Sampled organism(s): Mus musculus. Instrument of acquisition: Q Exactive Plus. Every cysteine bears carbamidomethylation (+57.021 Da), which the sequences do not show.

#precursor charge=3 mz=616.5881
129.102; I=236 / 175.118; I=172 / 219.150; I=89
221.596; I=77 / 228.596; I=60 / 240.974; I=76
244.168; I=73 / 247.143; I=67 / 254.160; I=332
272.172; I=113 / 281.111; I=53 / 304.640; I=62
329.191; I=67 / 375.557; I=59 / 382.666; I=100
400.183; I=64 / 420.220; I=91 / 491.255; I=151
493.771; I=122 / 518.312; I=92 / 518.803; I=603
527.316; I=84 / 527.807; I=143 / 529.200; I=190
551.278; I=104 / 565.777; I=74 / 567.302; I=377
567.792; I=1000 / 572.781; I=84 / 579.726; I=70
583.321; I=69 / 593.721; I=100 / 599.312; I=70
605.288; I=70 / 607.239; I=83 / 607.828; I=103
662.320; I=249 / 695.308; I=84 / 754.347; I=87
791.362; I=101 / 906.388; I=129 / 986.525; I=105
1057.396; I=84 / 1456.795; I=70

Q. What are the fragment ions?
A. 175.118 (y1+ +R), 420.220 (y4+ +ASS), 491.255 (y5+ +A), 662.320 (y7+ +GN), 791.362 (y8+ +E), 906.388 (y9+ +D), 254.160 (b2+ +RP), 304.640 (b5++ +HGC), 695.308 (b6+ +S), 1057.396 (b9+ +SCD), 529.200 (b9++), 593.721 (b10++ +E), 382.666 (b7-H2O++)

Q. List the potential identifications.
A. RPHGCSSCDEGNAASSR (99%)

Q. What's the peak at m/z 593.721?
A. The ion b10++ accounts for m/z 593.721: the first 10 residues (RPHGCSSCDE), charge 2+.

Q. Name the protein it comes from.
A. E3 ubiquitin-protein ligase TRIM71 (Trim71, Q1PSW8), residues 182 to 198.

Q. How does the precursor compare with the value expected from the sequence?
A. m/z (calc) = 616.5884; error = -0.6 ppm.

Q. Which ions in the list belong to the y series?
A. y1, y4, y5, y7, y8 and y9.